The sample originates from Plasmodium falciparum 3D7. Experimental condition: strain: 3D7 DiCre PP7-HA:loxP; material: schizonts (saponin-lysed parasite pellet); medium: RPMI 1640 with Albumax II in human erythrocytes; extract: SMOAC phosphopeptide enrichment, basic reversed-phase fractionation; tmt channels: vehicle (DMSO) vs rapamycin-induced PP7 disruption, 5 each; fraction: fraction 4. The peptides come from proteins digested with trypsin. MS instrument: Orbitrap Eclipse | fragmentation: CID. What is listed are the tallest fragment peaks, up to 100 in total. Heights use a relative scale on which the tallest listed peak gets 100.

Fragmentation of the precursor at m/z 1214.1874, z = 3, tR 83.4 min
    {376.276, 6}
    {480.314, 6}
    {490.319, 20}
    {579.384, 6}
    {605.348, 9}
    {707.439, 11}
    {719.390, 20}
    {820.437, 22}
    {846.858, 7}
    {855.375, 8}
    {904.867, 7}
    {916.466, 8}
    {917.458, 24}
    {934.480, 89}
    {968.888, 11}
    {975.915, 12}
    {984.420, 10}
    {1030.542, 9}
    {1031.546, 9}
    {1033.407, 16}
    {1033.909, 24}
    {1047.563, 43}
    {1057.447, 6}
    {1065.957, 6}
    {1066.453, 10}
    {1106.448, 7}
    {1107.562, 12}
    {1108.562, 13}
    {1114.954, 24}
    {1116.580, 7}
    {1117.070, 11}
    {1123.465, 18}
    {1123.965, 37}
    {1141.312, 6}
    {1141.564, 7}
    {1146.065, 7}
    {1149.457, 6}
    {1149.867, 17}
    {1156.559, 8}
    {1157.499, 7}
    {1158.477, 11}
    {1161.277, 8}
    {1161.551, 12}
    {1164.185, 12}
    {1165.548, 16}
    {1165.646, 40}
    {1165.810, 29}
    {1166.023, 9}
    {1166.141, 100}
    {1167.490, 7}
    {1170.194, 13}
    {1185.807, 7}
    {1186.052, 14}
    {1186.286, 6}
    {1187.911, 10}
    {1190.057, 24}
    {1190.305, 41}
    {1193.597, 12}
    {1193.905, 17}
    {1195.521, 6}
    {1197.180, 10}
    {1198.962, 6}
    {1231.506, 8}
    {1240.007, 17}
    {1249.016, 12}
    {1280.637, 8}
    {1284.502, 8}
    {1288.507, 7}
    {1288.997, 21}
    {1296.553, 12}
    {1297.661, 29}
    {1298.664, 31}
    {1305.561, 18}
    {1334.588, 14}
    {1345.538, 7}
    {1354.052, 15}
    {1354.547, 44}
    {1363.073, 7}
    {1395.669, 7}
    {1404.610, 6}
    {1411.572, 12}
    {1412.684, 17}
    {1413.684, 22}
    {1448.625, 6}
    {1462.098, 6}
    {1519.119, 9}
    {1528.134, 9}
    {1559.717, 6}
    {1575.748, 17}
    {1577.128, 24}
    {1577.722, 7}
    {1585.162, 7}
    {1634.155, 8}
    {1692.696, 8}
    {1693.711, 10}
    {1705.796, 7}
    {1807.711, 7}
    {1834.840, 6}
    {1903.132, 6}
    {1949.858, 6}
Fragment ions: 376.276 -> y1 | 490.319 -> y2 | 605.348 -> y3 | 719.390 -> y4 | 820.437 -> y5 | 934.480 -> y6 | 1047.563 -> y7 | 1297.661 -> y9 | 1412.684 -> y10 | 1575.748 -> y11 | 480.314 -> b2 | 579.384 -> b3 | 707.439 -> b4 | 1334.588 -> b9 | 1448.625 -> b10 | 1692.696 -> b12 | 846.858 -> b12^2 | 1807.711 -> b13 | 968.888 -> b14^2 | 1033.407 -> b15^2 | 1354.052 -> b20^2 | 916.466 -> y6-H2O | 917.458 -> y6-NH3 | 1030.542 -> y7-NH3 | 1193.597 -> y8-NH3 | 1280.637 -> y9-NH3 | 1395.669 -> y10-NH3 | 1107.562 -> b8-H3PO4 | 855.375 -> b13-H3PO4^2 | 984.420 -> b15-H3PO4^2 | 1065.957 -> b16-H3PO4^2 | 1123.465 -> b17-H3PO4^2 | 1288.507 -> b19-H2O^2 | 1288.997 -> b19-NH3^2 | 1345.538 -> b20-NH3^2 | 1031.546 -> y7-NH3 isotope | 1033.909 -> b15^2 isotope | 1066.453 -> b16-H3PO4^2 isotope | 1108.562 -> b8-H3PO4 isotope | 1123.965 -> b17-H3PO4^2 isotope | 1298.664 -> y9 isotope | 1354.547 -> b20^2 isotope | 1413.684 -> y10 isotope | 1693.711 -> b12 isotope
Likeliest peptide: [TMT6plex]-IHVQS[Phospho]SEDENEDDEEYDSYINTNDNK[TMT6plex]
Probability: 50%
Other candidates: [TMT6plex]-IHVQSS[Phospho]EDENEDDEEYDSYINTNDNK[TMT6plex] (45%)
From protein: Uncharacterized protein (PF3D7_0609700, C6KSU4) | Residues: 209-234 | Neutral mass: 3639.540 Da